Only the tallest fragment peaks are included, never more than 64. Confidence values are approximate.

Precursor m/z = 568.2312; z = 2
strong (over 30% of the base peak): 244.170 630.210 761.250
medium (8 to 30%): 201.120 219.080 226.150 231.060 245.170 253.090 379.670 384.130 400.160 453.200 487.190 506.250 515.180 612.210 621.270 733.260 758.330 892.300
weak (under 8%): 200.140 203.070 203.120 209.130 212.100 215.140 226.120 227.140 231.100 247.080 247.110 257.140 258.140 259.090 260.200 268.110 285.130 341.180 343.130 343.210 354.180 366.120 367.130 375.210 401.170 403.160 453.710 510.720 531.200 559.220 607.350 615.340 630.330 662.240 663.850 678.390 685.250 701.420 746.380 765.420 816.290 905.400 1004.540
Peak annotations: 244.17 (y2 +PK), 375.21 (y3 +M), 506.25 (y4 +M), 621.27 (y5 +D), 758.33 (y6 +H), 379.67 (y6(2+)), 905.40 (y7 +F), 453.20 (y7(2+)), 510.72 (y8(2+) +D), 231.06 (b2 +DD), 515.18 (b4 +FH), 630.21 (b5 +D), 761.25 (b6 +M), 892.30 (b7 +M), 227.14 (y2-17), 612.21 (b5-18), 203.07 (a2), 487.19 (a4), 733.26 (a6), 559.22 (parent-18(2+)), 384.13 (int HDM), 400.16 (int DFH), 531.20 (int FHDM)
Match: DDFHDMMPK
Conf.: 0.99
Monoisotopic mass: 1134.4474 Da; Error: +0.4 ppm; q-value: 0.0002; Protein: Endoplasmin (Hsp90b1, Q66HD0); Position in protein: 420-428; Precursor neutral mass: 1134.448 Da; Termini: one end was not made by the enzyme; Residues the ladder does not order: P8-K9

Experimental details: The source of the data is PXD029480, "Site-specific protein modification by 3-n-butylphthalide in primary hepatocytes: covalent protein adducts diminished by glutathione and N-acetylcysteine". Origin (species): Rattus norvegicus. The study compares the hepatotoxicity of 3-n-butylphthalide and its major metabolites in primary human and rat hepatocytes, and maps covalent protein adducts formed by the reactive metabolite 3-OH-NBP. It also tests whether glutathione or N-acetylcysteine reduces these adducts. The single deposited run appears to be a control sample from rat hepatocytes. Primary rat hepatocyte proteins digested and analysed by LC-MS/MS on a Q Exactive HF-X to identify 3-OH-NBP-modified Cys, Lys and Ser sites. The peptides come from proteins digested with trypsin. The instrument was Q Exactive HF-X.